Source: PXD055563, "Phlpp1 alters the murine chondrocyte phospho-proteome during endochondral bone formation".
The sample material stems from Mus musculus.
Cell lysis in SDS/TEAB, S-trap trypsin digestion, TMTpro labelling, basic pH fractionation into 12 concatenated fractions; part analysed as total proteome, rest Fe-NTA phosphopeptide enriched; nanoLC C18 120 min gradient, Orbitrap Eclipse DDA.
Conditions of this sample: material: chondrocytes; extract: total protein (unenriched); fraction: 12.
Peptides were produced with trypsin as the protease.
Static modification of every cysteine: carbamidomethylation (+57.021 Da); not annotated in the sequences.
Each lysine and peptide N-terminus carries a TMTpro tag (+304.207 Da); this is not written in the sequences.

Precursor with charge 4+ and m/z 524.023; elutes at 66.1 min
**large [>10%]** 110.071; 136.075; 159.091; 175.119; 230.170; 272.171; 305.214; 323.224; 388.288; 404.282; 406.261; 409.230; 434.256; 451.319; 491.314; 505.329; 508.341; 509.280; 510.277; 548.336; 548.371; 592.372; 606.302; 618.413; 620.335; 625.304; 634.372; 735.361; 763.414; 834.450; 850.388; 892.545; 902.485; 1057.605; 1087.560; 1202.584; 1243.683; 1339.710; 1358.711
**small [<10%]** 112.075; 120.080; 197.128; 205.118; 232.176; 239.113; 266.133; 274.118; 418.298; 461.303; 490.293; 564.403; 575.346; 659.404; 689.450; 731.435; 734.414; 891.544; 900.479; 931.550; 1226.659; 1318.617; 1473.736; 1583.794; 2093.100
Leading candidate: EWDDWKDTHPR
How sure: confident
Molecular formula: C82[13C]14H139N21[15N]4O27
Explained intensity: 57%
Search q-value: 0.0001
Assignments: [(175.119, "y1"), (272.171, "y2"), (409.230, "y3"), (205.118, "y3^2"), (510.277, "y4"), (625.304, "y5"), (1057.605, "y6"), (1243.683, "y7"), (1358.711, "y8"), (1473.736, "y9"), (434.256, "b1"), (620.335, "b2"), (735.361, "b3"), (850.388, "b4"), (1583.794, "b7"), (1226.659, "y7-NH3"), (406.261, "a1"), (239.113, "internal TH"), (548.336, "internal KD"), (734.414, "internal DWK"), (110.071, "immonium H"), (159.091, "immonium W"), (305.214, "tag ion")]